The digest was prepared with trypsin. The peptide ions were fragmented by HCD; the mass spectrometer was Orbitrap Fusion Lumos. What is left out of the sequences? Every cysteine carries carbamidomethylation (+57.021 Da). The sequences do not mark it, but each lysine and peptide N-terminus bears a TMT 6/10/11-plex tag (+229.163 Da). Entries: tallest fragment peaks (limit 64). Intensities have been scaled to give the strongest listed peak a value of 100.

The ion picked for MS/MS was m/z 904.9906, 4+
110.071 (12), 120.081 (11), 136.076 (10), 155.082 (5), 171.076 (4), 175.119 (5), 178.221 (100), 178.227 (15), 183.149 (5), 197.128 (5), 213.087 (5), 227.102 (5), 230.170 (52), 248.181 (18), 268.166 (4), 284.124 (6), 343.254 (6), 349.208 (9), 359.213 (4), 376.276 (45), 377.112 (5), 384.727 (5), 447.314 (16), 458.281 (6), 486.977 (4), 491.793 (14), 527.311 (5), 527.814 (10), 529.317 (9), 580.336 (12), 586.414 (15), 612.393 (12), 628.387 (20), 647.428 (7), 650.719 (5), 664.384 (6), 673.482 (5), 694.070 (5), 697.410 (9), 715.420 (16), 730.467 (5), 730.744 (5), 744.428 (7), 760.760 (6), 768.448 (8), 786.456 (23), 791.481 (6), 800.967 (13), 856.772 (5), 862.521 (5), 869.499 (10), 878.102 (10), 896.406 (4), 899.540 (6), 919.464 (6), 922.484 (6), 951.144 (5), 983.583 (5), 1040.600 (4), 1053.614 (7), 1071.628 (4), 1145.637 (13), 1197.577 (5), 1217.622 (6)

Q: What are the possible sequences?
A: EVAVSALTALCSEYYVKEPGEAGSSIAK
Confidence: near certain
Next best: none in contention

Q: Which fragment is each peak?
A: 230.170 intact tag, 376.276 y1, 786.456 b6, 628.387 b4, 447.314 y2, 715.420 b5, 1145.637 y10, 136.076 imm(Y), 697.410 b5-H2O, 529.317 b3, 768.448 b6-H2O, 1053.614 b9-H2O, 647.428 y4, 899.540 b7, 284.124 internal EPG, 458.281 b2, 791.481 y6, 862.521 y7, 377.112 internal CSE, 1071.628 b9, 359.213 b1

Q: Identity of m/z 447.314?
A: The peak at m/z 447.314 is assigned to y2, which represents the last 2 residues (AK), charge 1+.